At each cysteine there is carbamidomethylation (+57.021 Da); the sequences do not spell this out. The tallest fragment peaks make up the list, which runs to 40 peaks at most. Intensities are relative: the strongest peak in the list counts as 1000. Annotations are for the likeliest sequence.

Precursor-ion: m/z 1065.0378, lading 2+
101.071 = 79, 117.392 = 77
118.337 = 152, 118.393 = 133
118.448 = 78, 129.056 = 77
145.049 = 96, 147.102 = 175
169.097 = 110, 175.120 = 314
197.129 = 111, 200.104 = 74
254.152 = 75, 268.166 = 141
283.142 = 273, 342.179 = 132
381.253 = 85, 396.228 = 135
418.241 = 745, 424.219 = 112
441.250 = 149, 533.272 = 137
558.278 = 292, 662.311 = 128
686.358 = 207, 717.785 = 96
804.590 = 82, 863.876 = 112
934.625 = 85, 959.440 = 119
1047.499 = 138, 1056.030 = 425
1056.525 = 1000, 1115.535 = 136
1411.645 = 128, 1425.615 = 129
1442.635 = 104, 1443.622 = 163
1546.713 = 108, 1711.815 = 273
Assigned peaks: 175.120 -> y1 +R, 418.241 -> y4 +AAT, 533.272 -> y5 +D, 662.311 -> y6 +E, 959.440 -> y9 +PAE, 1115.535 -> y10 +R, 558.278 -> y10 2+, 200.104 -> b2 +QA, 342.179 -> b4 +AA, 441.250 -> b5 +V, 1711.815 -> b16, 1411.645 -> y13-NH3, 424.219 -> b5-NH3, 101.071 -> a1, 1056.030 -> prec-H2O 2+, 1056.525 -> prec-NH3 2+, 169.097 -> internal PA
Hits:
- QAAAVIFPTDRPAEEDAATR	high, 90%
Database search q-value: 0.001
Species: Chlamydomonas reinhardtii

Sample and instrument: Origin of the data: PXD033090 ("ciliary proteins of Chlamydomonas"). The biological material was derived from Chlamydomonas reinhardtii. Experimental condition: strain: 21gr (CC-1690, mt+); genotype: wild type; material: cilia. Proteolytic enzyme: trypsin. Instrument = Q Exactive HF; fragmentation = HCD.